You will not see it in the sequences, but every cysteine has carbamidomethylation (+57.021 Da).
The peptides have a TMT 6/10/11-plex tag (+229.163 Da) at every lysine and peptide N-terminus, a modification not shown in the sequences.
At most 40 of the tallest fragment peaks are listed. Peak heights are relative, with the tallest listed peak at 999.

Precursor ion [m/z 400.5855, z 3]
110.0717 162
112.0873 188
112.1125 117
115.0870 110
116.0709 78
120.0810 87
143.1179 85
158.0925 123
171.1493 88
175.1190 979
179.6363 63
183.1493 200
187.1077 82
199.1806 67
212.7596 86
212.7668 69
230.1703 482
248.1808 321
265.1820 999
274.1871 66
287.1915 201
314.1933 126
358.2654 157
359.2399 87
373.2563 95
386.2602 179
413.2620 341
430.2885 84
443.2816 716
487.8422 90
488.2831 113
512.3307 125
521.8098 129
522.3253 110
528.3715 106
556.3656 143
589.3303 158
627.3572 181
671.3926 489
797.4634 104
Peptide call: GVGLDVVRR
Certainty: confident
Alternative assignments: none found
Mods: only the fixed ones; Molecular formula: C49[13C]4H95N16[15N]O14; Monoisotopic mass: 1198.7349 Da; Error: -0.2 ppm; Share of listed intensity explained: 70%; Backbone bonds with an ion: 7 of 8; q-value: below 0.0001; Order not shown by the fragments: V7-R8
Assigned peaks: y1 (175.1190); y3 (430.2885); y4²⁺ (265.1820); b1 (287.1915); b2 (386.2602); b3 (443.2816); b4 (556.3656); b5 (671.3926); y1-NH3 (158.0925); y2-NH3 (314.1933); y3-NH3 (413.2620); y4-NH3 (512.3307); y5-NH3 (627.3572); y7-NH3 (797.4634); a2 (358.2654); a4 (528.3715); imm(R-NH3) (112.0873); whole tag (230.1703)

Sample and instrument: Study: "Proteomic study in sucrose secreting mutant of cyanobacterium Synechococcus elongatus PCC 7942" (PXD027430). Taxon: Synechococcus elongatus PCC 7942 = FACHB-805. The sample: strain: PCC 7942. The digestion used trypsin. These spectra were measured on Q Exactive HF.